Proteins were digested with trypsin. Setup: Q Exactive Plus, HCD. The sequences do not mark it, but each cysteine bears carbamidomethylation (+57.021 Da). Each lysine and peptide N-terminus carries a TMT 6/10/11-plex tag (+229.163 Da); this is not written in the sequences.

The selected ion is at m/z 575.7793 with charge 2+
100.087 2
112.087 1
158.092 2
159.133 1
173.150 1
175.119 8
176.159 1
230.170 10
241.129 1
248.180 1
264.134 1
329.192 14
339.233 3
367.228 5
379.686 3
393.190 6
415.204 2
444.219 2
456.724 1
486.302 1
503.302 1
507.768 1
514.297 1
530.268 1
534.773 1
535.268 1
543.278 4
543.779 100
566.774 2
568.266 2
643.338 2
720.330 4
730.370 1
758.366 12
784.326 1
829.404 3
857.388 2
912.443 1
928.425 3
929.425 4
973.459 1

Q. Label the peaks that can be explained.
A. 543.779 (precursor-CH4SO^2), 329.192 (y3-CH4SO), 758.366 (b4), 230.170 (whole tag), 175.119 (y1), 393.190 (y3), 367.228 (b1), 720.330 (y6-CH4SO), 339.233 (a1), 379.686 (b4^2), 829.404 (b5), 643.338 (b3), 158.092 (y1-NH3), 566.774 (precursor-H2O^2), 444.219 (y4-CH4SO), 415.204 (b5^2), 730.370 (a4), 514.297 (b2), 912.443 (b6-CH4SO), 112.087 (Imm-R-NH3), 486.302 (a2), 784.326 (y6)

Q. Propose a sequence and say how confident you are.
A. HFEDAM[+15.9949]R - 0.99

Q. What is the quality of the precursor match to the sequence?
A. The error is +0.1 ppm relative to the theoretical m/z of 575.7793.

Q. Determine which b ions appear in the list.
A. b1, b2, b3, b4 and b5.